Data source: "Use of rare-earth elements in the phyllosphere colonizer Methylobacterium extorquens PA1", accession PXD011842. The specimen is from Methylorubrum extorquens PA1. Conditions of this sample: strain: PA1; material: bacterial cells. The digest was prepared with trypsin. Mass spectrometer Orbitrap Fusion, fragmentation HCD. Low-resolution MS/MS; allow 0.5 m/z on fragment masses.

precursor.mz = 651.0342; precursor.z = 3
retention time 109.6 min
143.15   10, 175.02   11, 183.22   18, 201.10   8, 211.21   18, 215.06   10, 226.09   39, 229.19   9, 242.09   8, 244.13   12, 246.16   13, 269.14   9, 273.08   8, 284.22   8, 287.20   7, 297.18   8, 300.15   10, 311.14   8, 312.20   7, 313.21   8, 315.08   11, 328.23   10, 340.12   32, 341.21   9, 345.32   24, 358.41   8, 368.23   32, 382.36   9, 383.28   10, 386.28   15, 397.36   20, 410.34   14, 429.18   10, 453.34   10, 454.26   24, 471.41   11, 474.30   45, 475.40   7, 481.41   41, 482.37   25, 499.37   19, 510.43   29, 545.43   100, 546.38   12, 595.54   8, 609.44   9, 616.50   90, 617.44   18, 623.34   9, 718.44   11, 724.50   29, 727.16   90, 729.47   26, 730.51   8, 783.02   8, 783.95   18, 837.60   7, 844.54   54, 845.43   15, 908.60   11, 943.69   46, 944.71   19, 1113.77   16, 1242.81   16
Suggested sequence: GSVAALPLEGIVDLAAEVAR (near certain, 99%)
Formula: C86H147N23O28
Monoisotopic mass: 1950.0786 Da
Matched intensity: 61%
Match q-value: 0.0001
Order not fixed by the main ion series: G1-V3, P7-L8, G10-I11, A19-R20
Fragment ions: 545.43 (y5); 727.16 (y14²⁺); 616.50 (y6); 844.54 (y8); 943.69 (y9); 474.30 (y4); 481.41 (b6-H2O); 368.23 (b5-H2O); 729.47 (y7); 345.32 (y3); 499.37 (b6); 944.71 (y9 iso1); 617.44 (y6 iso1); 783.95 (y15²⁺); 1113.77 (y11); 1242.81 (y12); 386.28 (b5); 845.43 (y8 iso1); 246.16 (y2); 546.38 (y5 iso1); 244.13 (b3); 471.41 (a6); 229.19 (y2-NH3); 297.18 (b4-H2O); 475.40 (y4 iso1); 287.20 (a4)